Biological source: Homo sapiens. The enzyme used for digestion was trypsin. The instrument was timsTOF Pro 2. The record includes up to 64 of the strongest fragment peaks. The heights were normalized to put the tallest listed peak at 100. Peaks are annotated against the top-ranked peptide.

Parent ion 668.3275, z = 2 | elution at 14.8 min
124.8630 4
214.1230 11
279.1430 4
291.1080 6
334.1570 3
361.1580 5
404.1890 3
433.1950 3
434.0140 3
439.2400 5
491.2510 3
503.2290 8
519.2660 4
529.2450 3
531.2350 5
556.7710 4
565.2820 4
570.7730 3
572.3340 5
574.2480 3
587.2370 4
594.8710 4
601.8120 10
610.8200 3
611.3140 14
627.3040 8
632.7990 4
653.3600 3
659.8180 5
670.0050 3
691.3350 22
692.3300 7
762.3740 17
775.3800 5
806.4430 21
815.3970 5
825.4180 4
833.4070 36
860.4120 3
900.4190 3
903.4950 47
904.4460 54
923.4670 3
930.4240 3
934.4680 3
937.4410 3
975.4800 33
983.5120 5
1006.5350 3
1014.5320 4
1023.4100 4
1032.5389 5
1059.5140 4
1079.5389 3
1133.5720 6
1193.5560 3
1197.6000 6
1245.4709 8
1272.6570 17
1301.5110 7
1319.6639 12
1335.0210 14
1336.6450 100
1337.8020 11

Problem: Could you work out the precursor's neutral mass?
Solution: From (m/z − 1.00728) × 2 we get 1334.640 Da.

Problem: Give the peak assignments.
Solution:
m/z 491.2510: y4
m/z 691.3350: y6 +AE
m/z 762.3740: y7 +A
m/z 833.4070: y8 +A
m/z 904.4460: y9 +A
m/z 975.4800: y10 +A
m/z 1193.5560: y12 +AM[Oxidation]
m/z 632.7990: y13²⁺ +A
m/z 361.1580: b4
m/z 503.2290: b6 +AA
m/z 815.3970: y8-H2O

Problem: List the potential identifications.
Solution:
- AAAM[Oxidation]AAAAAETSQR [0.90]

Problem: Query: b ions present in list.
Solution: b4 and b6.

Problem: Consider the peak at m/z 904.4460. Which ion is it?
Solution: m/z 904.4460 is labelled y9, which refers to the last 9 residues (AAAAETSQR), charge 1+.